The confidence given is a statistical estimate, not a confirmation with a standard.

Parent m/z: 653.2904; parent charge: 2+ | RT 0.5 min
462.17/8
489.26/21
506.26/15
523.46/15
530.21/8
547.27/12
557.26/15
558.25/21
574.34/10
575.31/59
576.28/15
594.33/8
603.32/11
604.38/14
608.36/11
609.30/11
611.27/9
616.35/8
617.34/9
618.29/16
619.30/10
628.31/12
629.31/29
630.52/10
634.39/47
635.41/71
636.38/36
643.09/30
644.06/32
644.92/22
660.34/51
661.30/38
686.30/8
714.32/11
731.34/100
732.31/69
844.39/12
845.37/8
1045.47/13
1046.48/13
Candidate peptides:
1) C(cam)VSN(deam)IAGNGEQR	fairly high
Modifications: carbamidomethylation on C1 and deamidation on N4 | Theoretical neutral mass: 1304.5779 Da | Mass error: -8.9 ppm | Intensity explained: 49% | Bonds covered: 6 of 11
Assignments:
489.26,y4+
603.32,y5+
660.34,y6+
731.34,y7+
844.39,y8+
1046.48,y10+
462.17,b4+
575.31,b5+
714.32,y7-NH3+
557.26,b5-H2O+
558.25,b5-NH3+
628.31,b6-H2O+
629.31,b6-NH3+
686.30,b7-NH3+
547.27,a5+
618.29,a6+
644.06,precursor-H2O++
576.28,b5+ M+1
845.37,y8+ M+1

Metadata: The protein sample was treated with trypsin for digestion. For these measurements the instrument was LTQ Orbitrap Velos. MS2 resolution: low (0.5 m/z tolerance).